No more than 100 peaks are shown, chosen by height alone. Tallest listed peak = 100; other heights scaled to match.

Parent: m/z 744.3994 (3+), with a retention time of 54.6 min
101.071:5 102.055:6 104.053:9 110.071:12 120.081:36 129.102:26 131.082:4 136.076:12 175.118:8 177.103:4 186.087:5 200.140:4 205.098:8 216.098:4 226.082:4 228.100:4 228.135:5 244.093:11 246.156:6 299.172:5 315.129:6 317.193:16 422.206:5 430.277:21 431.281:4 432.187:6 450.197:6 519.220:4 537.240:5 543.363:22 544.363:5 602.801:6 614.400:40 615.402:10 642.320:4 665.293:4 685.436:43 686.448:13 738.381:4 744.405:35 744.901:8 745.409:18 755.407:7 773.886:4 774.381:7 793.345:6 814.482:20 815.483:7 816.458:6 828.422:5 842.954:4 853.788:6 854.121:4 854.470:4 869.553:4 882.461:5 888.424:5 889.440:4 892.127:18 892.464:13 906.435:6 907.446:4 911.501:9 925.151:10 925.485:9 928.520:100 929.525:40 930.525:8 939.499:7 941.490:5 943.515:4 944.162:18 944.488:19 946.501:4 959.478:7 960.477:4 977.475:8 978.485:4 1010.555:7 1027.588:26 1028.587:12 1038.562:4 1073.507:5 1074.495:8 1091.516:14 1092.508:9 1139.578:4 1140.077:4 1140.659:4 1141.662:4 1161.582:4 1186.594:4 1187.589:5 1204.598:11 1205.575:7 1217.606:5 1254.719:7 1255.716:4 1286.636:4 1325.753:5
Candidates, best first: {"GTSGFSGAQLANLVNEAALLAAR": 0.99}
Mods: none | Formula: C96H159N29O32 | Calculated monoisotopic mass: 2230.1706 Da | Explained intensity: 64% | Bond coverage: 17 of 22 | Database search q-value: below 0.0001 | Protein match: ATP-dependent zinc metalloprotease FtsH (ftsH, B2UMY1) | Species: Akkermansia muciniphila | Neutral mass: 2230.176 Da
What each peak is:
y9: 928.520
y7: 685.436
y6: 614.400
y9 13C: 929.525
imm(F): 120.081
y10: 1027.588
y5: 543.363
y4: 430.277
y8: 814.482
y3: 317.193
b12: 1091.516
y10 13C: 1028.587
b13: 1204.598
int NE: 244.093
y6 13C: 615.402
y9-17: 911.501
y9 13C2: 930.525
y1: 175.118
b11: 977.475
int GF: 205.098
b12-17: 1074.495
y8 13C: 815.483
y10-17: 1010.555
y12: 1254.719
b9: 793.345
int NEA: 315.129
imm(E): 102.055
b10: 906.435
b5: 450.197
y2: 246.156
b5-18: 432.187
a5: 422.206
b12-18: 1073.507
b10-18: 888.424
y5 13C: 544.363
y13: 1325.753
int AN: 186.087
b13-17: 1187.589
b6: 537.240
int NL: 228.135
imm(Q): 101.071
int LAN: 299.172
b6-18: 519.220
b14-17: 1286.636
b13-18: 1186.594
y4 13C: 431.281
b10 13C: 907.446
int GF-28: 177.103
int NE-18: 226.082
int SGA: 216.098
y11: 1140.659
y12 13C: 1255.716
b11 13C: 978.485
b8: 665.293
a2: 131.082
y11 13C: 1141.662
b3-18: 228.100
int NL-28: 200.140

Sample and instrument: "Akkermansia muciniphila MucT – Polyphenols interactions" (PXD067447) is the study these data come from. The sample is from Akkermansia muciniphila ATCC BAA-835. The sample: strain: MucT (ATCC BAA-835); material: cells; medium: basal medium; treatment: vehicle control; time: 21 h. The peptides come from proteins digested with trypsin. The spectra come from Orbitrap Exploris 480, and fragmentation was by HCD.